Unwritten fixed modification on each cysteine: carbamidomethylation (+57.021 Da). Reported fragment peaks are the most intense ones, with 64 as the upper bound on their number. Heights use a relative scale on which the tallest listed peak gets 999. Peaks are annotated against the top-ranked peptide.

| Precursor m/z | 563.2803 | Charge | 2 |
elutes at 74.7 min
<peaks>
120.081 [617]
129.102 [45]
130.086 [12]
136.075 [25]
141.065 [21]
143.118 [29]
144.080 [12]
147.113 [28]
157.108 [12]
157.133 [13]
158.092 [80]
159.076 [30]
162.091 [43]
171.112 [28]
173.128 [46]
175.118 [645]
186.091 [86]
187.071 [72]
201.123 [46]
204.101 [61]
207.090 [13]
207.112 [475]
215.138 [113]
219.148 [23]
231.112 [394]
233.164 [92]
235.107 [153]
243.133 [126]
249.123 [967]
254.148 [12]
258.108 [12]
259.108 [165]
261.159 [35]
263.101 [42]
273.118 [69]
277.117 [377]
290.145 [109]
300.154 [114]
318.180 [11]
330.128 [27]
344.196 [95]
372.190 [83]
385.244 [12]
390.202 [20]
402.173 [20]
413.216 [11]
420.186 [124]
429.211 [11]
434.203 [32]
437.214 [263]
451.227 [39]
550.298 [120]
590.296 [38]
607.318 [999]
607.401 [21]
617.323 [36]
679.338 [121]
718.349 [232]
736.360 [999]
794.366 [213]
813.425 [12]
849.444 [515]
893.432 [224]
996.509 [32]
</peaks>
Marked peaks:
120.081  immonium F
143.118  internal GL-CO
157.108  y1-H2O
158.092  y1-NH3
159.076  internal EG-CO
171.112  internal GL
175.118  y1
187.071  internal EG
215.138  internal IE-CO
233.164  internal FI-CO
235.107  internal FD-CO
243.133  internal IE
249.123  a2
259.108  b2-H2O
261.159  internal FI
263.101  internal FD
273.118  y2-NH3
277.117  b2
290.145  y2
300.154  internal IEG
318.180  internal GLF
372.190  b3-H2O
390.202  b3
420.186  y3-NH3
437.214  y3
550.298  y4
590.296  y5-NH3
607.318  y5
718.349  y6-H2O
736.360  y6
849.444  y7
996.509  y8
Best candidate: EFIEGLFDR, probability 0.99
PTMs: none; Share of listed intensity explained: 77%; Backbone bonds with an ion: 8 of 8; Neutral mass: 1124.546 Da; Order not fixed by the main ion series: none

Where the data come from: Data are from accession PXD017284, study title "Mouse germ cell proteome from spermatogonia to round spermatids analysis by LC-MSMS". The sample derives from Mus musculus. The sample: material: male germ cells; time: round spermatids; fraction: fraction 1. The peptides come from proteins digested with trypsin. Fragmentation was carried out by HCD, with Q Exactive HF as the instrument.